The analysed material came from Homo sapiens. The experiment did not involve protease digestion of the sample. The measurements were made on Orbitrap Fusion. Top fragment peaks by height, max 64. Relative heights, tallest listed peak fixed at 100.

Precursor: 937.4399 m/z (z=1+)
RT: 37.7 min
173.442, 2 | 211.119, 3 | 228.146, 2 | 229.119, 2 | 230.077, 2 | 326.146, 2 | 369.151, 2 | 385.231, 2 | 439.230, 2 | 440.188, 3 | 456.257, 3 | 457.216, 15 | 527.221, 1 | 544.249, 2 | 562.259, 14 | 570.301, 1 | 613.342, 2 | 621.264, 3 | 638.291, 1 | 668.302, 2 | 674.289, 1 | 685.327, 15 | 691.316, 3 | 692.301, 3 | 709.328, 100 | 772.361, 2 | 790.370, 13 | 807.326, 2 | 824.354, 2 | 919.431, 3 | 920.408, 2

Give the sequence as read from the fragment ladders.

Precursor (1+) at m/z 937.4399: neutral mass 936.433 Da.

y series, C-terminal residue first, counted from water plus a proton (19.018):
y ion 638.291: +619.273 = a stretch of undetermined residues
y ion 709.328: +71.037 = A
y ion 824.354: +115.026 = D
Subtracting the last y ion from MH+: 113.09 = L/I

The b-ion series, read from the N-terminus, with a start of 1.007 (one proton):
b2 229.119: +228.112 = perhaps D + L/I, or E + V, or M + P (order unknown)
b4 456.257: +227.138 = perhaps A + R, or L/I + N, or Q + V (order unknown)
b5 570.301: +114.044 = N
b6 685.327: +115.026 = D
b7 772.361: +87.034 = S
From: last b ion; to: whole peptide (MH+ - H2O); difference: 147.07 = F

Joining the ladders at b 456.257 and y 638.291: 156.10 = R

The peptide IDARNDSF is the match, with a theoretical mass of 936.430 Da. The steps do not tell L from I, so the letters chosen there are not shown by the ladders.

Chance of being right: 99%
Interpreted peaks: 228.146: internal AR, 229.119: b2+, 230.077: internal ND, 439.230: b4-NH3+, 456.257: b4+, 457.216: internal DARN, 570.301: b5+, 621.264: y5-NH3+, 638.291: y5+, 668.302: b6-NH3+, 685.327: b6+, 691.316: y6-H2O+, 692.301: y6-NH3+, 709.328: y6+, 772.361: b7+, 807.326: y7-NH3+, 824.354: y7+, 919.431: p-H2O+, 920.408: p-NH3+